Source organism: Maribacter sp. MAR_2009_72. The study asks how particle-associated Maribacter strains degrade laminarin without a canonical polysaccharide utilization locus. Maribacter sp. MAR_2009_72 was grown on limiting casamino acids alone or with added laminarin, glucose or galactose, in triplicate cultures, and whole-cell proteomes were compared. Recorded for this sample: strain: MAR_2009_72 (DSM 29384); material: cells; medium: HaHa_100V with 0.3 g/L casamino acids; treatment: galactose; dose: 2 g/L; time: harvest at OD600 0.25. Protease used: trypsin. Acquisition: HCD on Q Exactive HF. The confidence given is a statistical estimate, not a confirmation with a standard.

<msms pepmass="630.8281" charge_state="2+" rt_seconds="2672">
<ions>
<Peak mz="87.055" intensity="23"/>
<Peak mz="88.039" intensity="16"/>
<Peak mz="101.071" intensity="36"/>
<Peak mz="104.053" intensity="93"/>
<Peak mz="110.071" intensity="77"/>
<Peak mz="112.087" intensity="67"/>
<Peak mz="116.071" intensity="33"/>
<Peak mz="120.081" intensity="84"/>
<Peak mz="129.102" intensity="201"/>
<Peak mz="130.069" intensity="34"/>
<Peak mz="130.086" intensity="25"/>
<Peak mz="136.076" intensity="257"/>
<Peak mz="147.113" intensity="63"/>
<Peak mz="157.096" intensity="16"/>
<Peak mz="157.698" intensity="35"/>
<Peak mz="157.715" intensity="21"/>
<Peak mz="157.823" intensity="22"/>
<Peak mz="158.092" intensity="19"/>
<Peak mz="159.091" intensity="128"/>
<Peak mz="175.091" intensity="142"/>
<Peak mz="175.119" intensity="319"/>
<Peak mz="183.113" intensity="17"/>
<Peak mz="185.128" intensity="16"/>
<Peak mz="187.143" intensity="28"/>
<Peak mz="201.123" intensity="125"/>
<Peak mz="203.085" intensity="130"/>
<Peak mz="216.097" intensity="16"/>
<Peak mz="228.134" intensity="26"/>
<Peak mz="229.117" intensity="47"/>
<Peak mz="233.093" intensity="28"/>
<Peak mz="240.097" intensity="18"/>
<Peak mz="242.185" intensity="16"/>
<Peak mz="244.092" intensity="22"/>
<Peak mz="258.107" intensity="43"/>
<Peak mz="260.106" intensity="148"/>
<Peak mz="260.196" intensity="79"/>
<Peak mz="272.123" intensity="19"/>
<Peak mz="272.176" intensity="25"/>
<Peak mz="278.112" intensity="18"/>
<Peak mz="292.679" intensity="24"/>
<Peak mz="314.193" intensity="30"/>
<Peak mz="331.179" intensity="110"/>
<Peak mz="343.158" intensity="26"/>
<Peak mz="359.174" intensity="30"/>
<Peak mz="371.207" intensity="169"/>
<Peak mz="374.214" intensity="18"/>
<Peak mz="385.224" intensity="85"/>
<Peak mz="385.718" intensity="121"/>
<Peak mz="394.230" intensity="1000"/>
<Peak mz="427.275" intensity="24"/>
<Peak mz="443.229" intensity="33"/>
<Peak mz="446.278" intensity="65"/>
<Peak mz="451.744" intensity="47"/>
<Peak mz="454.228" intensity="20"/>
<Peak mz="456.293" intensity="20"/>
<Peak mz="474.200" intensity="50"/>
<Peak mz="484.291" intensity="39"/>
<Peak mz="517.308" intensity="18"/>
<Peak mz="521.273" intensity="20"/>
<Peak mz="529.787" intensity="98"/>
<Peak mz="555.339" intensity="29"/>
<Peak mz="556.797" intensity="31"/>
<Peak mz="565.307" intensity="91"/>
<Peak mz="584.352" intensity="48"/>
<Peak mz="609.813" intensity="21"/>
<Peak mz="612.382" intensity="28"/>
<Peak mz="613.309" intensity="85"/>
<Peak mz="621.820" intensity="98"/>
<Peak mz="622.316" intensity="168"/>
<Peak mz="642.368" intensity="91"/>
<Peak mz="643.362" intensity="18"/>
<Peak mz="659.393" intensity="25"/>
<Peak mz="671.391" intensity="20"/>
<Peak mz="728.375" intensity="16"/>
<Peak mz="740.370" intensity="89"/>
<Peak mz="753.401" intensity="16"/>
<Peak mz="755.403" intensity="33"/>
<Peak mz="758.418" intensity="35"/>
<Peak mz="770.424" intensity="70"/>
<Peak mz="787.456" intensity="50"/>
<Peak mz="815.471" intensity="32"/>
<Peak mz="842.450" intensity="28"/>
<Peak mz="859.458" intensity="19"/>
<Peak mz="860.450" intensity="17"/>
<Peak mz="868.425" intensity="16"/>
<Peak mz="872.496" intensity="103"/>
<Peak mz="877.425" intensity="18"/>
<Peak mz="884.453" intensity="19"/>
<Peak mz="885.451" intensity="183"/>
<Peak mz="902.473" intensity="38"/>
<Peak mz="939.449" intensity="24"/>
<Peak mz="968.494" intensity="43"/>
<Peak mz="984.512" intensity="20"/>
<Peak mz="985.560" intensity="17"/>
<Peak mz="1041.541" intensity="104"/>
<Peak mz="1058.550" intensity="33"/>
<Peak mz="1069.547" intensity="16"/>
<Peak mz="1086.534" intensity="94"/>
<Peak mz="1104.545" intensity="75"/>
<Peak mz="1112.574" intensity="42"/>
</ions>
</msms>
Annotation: immonium D at 88.039, immonium Q at 101.071, immonium M at 104.053, immonium R-NH3 at 112.087, internal GV-CO at 129.102, internal GV at 157.096, y1-NH3+ at 158.092, a2+ at 175.091, y1+ at 175.119, b2+ at 203.085, internal QS at 216.097, internal AGV at 228.134, internal DQ at 244.092, b3+ at 260.106, internal GVD at 272.123, y2-NH3+ at 314.193, a4+ at 331.179, internal VDQ at 343.158, b4+ at 359.174, y6-H2O++ at 385.224, y6-NH3++ at 385.718, y6++ at 394.230, y3-NH3+ at 427.275, y7-NH3++ at 443.229, y7++ at 451.744, b5+ at 474.200, y9-NH3++ at 521.273, y9++ at 529.787, y4-NH3+ at 555.339, y10-NH3++ at 556.797, y10++ at 565.307, prec-H2O++ at 621.820, prec-NH3++ at 622.316, y5-NH3+ at 642.368, y5+ at 659.393, y6-NH3+ at 770.424, y6+ at 787.456, y7-NH3+ at 885.451, y7+ at 902.473, y8-NH3+ at 984.512, y9-NH3+ at 1041.541, b10+ at 1086.534, y10-NH3+ at 1112.574
Top hit: MAGVDQSQLRR
Posterior probability: 0.99
PTMs: none
Error: +0.9 ppm
Intensity explained: 62%
Bond coverage: 7 of 10
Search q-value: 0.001
Precursor neutral mass: 1259.642 Da
Peptide ends: one end was not made by the enzyme
Order not shown by the fragments: S7-R10